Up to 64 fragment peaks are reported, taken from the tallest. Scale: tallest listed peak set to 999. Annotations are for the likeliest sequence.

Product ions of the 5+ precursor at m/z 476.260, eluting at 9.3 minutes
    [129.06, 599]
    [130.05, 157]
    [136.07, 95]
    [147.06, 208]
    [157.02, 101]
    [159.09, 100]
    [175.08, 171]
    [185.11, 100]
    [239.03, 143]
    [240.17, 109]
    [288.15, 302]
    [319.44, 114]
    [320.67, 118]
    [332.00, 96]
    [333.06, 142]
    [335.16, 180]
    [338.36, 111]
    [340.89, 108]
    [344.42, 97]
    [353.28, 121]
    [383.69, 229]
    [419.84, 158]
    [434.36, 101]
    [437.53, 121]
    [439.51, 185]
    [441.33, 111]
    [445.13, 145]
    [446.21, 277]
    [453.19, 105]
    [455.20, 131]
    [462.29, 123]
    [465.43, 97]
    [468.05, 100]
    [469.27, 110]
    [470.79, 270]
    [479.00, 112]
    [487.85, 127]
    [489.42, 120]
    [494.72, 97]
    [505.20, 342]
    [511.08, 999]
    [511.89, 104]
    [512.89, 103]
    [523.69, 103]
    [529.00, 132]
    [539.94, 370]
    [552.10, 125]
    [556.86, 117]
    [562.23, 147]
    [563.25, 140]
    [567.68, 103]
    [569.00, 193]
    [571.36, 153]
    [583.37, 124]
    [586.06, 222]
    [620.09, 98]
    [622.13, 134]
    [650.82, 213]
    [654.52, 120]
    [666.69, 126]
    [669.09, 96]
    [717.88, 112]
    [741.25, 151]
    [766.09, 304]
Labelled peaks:
175.08 y(1)
333.06 y(3)
446.21 y(4)
583.37 y(5)
741.25 y(7)
766.09 y(14)^2+
511.08 y(14)^3+
539.94 y(15)^3+
129.06 b(2)^2+
157.02 y(1)-18
239.03 b(2)-18
First choice: KQTNNSSSPTLRPKPTGHLTGR, 0.99
PTMs: none
Formula: C99H169N35O33
Monoisotopic mass: 2376.2622 Da
Matched intensity: 32%
Source protein: Telomere-associated protein RIF1 (Rif1, Q9XZ34)
Organism: Drosophila melanogaster
Observed mass: 2376.264 Da
Order taken from the database: K1-Q2, T3-S7, P9-P15, T16-G17, T20-G21

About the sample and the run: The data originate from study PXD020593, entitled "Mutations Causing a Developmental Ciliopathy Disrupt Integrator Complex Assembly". The study's record names Drosophila melanogaster and Homo sapiens. Proteolytic enzyme: trypsin. Acquired on Orbitrap Fusion. Fragment tolerance: 0.5 m/z.